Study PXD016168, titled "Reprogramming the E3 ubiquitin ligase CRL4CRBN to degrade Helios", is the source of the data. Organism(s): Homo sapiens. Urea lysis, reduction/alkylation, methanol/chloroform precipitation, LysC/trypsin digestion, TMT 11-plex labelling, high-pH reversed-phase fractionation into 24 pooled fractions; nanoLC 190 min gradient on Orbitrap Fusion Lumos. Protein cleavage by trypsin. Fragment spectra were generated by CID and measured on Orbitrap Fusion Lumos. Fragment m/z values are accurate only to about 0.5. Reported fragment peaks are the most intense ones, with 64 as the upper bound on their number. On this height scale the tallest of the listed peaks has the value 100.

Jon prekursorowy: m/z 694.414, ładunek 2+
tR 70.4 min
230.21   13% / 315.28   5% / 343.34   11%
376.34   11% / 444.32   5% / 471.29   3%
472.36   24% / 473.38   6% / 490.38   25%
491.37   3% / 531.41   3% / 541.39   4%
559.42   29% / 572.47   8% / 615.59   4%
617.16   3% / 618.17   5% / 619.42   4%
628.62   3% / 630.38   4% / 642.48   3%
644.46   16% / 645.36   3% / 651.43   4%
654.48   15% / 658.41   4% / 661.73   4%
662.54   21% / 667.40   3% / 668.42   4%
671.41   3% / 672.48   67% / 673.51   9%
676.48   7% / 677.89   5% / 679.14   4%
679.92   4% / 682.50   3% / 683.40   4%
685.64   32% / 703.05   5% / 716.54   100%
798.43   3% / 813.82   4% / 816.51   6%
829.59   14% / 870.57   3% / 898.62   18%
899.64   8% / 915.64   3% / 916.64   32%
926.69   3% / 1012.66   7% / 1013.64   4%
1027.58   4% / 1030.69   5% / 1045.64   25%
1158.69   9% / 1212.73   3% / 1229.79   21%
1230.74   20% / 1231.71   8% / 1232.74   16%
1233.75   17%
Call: [+229.1629]-LESLPENK[+229.1629], probability 99%
Mods: a TMT 6/10/11-plex tag on the N-terminus and a TMT 6/10/11-plex tag on K8 | Bond coverage: 7 of 7 | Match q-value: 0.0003 | Source protein: Lysine-specific demethylase 2B (KDM2B, Q8NHM5) | Protein positions: 524-531 | Protein's organism: Homo sapiens | Neutral mass: 1386.813 Da | Stretches of unproven order: none
Identified fragments:
315.28: a1
343.34: b1
376.34: y1
444.32: a2
472.36: b2
490.38: y2
491.37: y2 M+1
531.41: a3
541.39: b3-H2O
559.42: b3
619.42: y3
644.46: a4
654.48: b4-H2O
672.48: b4
673.51: b4 M+1
685.64: precursor-H2O^2
716.54: y4
829.59: y5
870.57: a6
898.62: b6
916.64: y6
1012.66: b7
1013.64: b7 M+1
1027.58: y7-H2O
1045.64: y7